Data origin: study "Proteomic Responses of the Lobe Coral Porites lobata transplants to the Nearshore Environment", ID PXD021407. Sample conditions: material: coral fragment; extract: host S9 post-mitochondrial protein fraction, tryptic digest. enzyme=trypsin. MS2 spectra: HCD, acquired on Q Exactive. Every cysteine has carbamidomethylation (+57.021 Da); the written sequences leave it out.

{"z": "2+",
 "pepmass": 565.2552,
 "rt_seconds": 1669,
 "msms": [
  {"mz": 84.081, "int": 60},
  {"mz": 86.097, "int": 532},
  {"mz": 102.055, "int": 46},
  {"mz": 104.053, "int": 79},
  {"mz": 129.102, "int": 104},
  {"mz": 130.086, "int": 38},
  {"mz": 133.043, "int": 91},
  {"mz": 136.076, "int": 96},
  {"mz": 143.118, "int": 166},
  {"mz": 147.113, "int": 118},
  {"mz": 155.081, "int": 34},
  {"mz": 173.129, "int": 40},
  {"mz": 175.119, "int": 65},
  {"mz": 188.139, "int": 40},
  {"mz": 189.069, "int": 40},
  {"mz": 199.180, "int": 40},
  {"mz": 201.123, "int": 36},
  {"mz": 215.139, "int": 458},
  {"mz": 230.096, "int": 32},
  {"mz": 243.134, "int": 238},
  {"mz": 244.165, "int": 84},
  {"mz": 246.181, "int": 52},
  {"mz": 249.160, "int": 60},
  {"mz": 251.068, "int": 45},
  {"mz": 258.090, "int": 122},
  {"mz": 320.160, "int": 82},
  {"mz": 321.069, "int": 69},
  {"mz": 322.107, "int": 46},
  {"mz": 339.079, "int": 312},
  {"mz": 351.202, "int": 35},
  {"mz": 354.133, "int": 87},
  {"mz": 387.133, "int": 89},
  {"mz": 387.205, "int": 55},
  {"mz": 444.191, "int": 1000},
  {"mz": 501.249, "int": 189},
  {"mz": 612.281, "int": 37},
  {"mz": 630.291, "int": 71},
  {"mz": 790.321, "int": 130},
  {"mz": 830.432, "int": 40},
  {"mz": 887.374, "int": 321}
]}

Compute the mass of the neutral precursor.
Neutral mass: 1128.496 Da; formula: (m/z − 1.00728) × 2.

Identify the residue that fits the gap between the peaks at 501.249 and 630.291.
A gap of 129.042 fits glutamate (E), residue mass 129.043.

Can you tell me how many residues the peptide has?
9 amino acid residues.

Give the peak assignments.
84.081 immonium K-NH3; 86.097 immonium L/I; 102.055 immonium E; 129.102 y1-H2O; 130.086 y1-NH3; 133.043 immonium C(cam); 147.113 y1; 215.139 a2; 230.096 int(PC-CO); 243.134 b2; 244.165 y2; 258.090 int(PC); 387.133 int(EPC); 444.191 y7²⁺; 501.249 y4; 612.281 y5-H2O; 630.291 y5; 790.321 y6; 887.374 y7

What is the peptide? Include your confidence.
LEPCEPCPK
How sure: 0.99
Close rivals: nothing close

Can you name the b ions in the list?
b2.

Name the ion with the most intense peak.
Peak m/z 444.191 -> y7²⁺: the last 7 residues (PCEPCPK), charge 2+.